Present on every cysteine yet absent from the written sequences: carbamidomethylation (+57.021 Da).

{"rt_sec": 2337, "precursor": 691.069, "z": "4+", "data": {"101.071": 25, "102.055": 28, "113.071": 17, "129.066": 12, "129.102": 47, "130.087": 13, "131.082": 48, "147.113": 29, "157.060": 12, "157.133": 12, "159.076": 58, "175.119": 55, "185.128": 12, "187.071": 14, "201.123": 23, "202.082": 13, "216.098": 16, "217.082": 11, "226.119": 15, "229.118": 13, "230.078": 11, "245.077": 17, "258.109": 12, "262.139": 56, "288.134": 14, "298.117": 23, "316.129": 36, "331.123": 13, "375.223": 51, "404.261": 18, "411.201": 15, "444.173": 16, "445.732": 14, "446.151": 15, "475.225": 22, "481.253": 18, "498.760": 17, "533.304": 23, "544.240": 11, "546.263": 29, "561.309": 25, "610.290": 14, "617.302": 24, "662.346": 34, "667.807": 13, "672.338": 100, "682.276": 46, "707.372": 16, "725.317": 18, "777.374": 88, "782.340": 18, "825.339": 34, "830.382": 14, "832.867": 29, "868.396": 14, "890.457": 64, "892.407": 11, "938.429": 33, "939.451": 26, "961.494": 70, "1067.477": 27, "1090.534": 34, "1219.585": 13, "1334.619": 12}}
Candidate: ASNGNARPETVTNDDEEALDEETKR
Probability: 99%
Matched intensity: 42% | Backbone bonds with an ion: 15 of 24 | From protein: RNA-binding protein 25 (RBM25, P49756) | Residues: 178-202 | Organism: Homo sapiens | Precursor neutral mass: 2760.247 Da | Stretches of unproven order: A1-S2, G4-V11, T23-K24
Peak assignments: y6 = 777.37, y8 = 961.49, y7 = 890.46, b2 = 159.08, y1 = 175.12, a2 = 131.08, y5 = 662.35, y9 = 1090.53, y14²⁺ = 832.87, imm(E) = 102.06, y4 = 533.30, y13²⁺ = 782.34, y12²⁺ = 725.32, y8²⁺ = 481.25, y3 = 404.26, int(TNDD) = 446.15, y7²⁺ = 445.73, y23³⁺ = 868.40, y22³⁺ = 830.38, y10²⁺ = 610.29, y10 = 1219.59, y11²⁺ = 667.81, int(TND) = 331.12

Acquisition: Sample species: Homo sapiens. Sample details: strain: VCaP; material: prostate cancer cell line. The protease here was trypsin. Spectra were recorded on Q Exactive Plus using HCD fragmentation.